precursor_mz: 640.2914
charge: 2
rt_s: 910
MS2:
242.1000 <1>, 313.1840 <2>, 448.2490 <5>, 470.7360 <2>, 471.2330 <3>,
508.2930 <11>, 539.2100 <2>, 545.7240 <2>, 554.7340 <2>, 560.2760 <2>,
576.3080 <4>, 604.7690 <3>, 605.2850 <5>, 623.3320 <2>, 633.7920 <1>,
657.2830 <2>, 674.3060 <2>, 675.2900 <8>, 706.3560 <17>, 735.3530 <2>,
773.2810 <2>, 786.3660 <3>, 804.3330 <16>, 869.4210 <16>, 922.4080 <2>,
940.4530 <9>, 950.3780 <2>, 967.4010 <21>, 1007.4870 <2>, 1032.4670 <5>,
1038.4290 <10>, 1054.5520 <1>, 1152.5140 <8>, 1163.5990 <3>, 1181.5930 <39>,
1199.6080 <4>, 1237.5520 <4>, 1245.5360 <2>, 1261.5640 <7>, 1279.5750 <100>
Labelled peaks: b(4) (313.1840) | y(4) (508.2930) | y(10)++ (604.7690) | b(6) (605.2850) | y(5)-H2O (657.2830) | b(7)-H3PO4 (674.3060) | y(5) (675.2900) | y(6)-H3PO4 (706.3560) | y(6) (804.3330) | y(7)-H3PO4 (869.4210) | y(8)-H3PO4 (940.4530) | y(7) (967.4010) | b(10)-H3PO4 (1007.4870) | y(8) (1038.4290) | prec (1279.5750)
Candidates:
1. AGLAYES(ph)PVHR (0.99)
Monoisotopic mass: 1278.5758 Da
Share of listed intensity explained: 66%
Bonds covered: 6 of 10
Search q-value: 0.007
From protein: Myosin class II heavy chain (PDIGIT_LOCUS928, A0A9W4U591)
Position in protein: 1349-1359
Species: Periconia digitata
Observed mass: 1278.568 Da
Order not shown by the fragments: G2-L3, P8-R11

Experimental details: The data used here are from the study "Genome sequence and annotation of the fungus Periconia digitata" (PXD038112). The sample was taken from Periconia digitata. The sample: strain: Y3 (CNCM I-4278); material: mycelium. Proteolysis was carried out with trypsin. The peptides were measured on timsTOF Pro.